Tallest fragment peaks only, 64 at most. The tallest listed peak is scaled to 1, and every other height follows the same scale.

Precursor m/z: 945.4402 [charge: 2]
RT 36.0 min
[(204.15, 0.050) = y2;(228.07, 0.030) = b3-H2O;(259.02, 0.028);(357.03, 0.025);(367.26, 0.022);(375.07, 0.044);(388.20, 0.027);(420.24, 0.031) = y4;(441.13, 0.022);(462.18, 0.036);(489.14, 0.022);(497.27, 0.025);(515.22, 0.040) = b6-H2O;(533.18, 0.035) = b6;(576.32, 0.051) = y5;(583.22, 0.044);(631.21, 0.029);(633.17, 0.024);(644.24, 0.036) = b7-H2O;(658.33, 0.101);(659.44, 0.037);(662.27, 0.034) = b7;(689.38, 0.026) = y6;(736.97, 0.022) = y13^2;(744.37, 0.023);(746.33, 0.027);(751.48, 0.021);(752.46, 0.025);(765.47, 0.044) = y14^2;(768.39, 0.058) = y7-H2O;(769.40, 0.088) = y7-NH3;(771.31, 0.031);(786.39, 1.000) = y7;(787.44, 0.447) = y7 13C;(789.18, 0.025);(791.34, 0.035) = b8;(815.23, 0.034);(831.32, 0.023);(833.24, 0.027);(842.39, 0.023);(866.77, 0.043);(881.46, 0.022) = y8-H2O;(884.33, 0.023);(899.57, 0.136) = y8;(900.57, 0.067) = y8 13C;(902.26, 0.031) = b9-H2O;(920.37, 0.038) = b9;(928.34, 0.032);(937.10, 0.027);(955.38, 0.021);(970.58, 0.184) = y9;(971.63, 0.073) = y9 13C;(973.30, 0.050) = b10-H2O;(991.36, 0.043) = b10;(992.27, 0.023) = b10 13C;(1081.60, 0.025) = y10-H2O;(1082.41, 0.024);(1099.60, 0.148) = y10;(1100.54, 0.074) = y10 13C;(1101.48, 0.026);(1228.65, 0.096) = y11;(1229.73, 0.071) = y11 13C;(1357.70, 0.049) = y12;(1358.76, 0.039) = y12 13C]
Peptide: ASSDGDEEEAIPLRSEGK
P(correct): 0.99
PTMs: none | Elemental formula: C76H124N22O34 | Precursor error: +0.4 ppm | Intensity explained: 77% | Backbone bonds with an ion: 12 of 17 | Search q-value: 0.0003 | Measured neutral mass: 1888.866 Da | Order not fixed by the main ion series: A1-D4, S15-E16, G17-K18

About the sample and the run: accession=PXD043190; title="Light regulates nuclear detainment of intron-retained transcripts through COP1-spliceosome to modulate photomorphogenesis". The biological material was derived from Arabidopsis thaliana. Cleaved with trypsin. Acquisition details: instrument Orbitrap Fusion, fragmentation HCD. Fragments were measured at unit resolution, so match them within 0.5 m/z.